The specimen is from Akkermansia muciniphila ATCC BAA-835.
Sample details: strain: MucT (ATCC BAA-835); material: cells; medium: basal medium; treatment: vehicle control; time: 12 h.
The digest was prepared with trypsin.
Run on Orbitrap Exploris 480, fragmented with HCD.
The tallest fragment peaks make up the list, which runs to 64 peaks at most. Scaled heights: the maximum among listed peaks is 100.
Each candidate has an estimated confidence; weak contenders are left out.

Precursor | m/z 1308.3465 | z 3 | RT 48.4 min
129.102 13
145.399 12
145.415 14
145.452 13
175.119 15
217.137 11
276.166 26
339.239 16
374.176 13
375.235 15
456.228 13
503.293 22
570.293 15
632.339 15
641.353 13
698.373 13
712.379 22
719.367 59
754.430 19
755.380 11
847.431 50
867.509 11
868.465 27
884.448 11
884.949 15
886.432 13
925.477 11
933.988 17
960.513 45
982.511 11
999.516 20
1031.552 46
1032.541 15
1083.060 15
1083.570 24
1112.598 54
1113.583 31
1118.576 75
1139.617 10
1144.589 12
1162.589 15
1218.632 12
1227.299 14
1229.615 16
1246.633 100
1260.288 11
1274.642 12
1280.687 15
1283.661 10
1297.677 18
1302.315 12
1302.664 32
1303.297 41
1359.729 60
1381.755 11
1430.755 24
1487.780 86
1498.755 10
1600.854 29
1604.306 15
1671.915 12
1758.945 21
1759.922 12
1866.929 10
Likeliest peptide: MNPLKGAC[+71.0371]IIGQSGGPTAVINASALGAIQSALQSEQVTR
Match confidence: 90%
Modified residues: propionamide on C8 | Elemental formula: C166H284N50O55S2 | Calculated mass: 3922.0405 Da | Precursor mass error: -5.8 ppm | Explained intensity: 71% | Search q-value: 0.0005 | Protein match: Pyrophosphate--fructose 6-phosphate 1-phosphotransferase (pfp, B2UM45) | Protein positions: 1-39 | Species: Akkermansia muciniphila | Precursor neutral mass: 3922.018 Da
Peak labels:
129.102 13 ?
145.399 12 ?
145.415 14 ?
145.452 13 ?
175.119 15 y1
217.137 11 ?
276.166 26 y2
339.239 16 PLK internal
374.176 13 ?
375.235 15 y3
456.228 13 b4
503.293 22 y4
570.293 15 ?
632.339 15 y5
641.353 13 b6
698.373 13 ?
712.379 22 b7
719.367 59 y6
754.430 19 ?
755.380 11 ?
847.431 50 y7
867.509 11 ?
868.465 27 ?
884.448 11 b18(2+)
884.949 15 b18(2+) 13C
886.432 13 b8
925.477 11 b19-NH3(2+)
933.988 17 b19(2+)
960.513 45 y8
982.511 11 ?
999.516 20 b9
1031.552 46 y9
1032.541 15 ?
1083.060 15 b22(2+)
1083.570 24 b22(2+) 13C
1112.598 54 b10
1113.583 31 ?
1118.576 75 y10
1139.617 10 ?
1144.589 12 ?
1162.589 15 ?
1218.632 12 b25(2+)
1227.299 14 ?
1229.615 16 y11-NH3
1246.633 100 y11
1260.288 11 ?
1274.642 12 ?
1280.687 15 ?
1283.661 10 ?
1297.677 18 b12
1302.315 12 ?
1302.664 32 p-NH3(3+)
1303.297 41 ?
1359.729 60 y12
1381.755 11 ?
1430.755 24 y13
1487.780 86 y14
1498.755 10 b15
1600.854 29 y15
1604.306 15 ?
1671.915 12 y16
1758.945 21 y17
1759.922 12 ?
1866.929 10 b19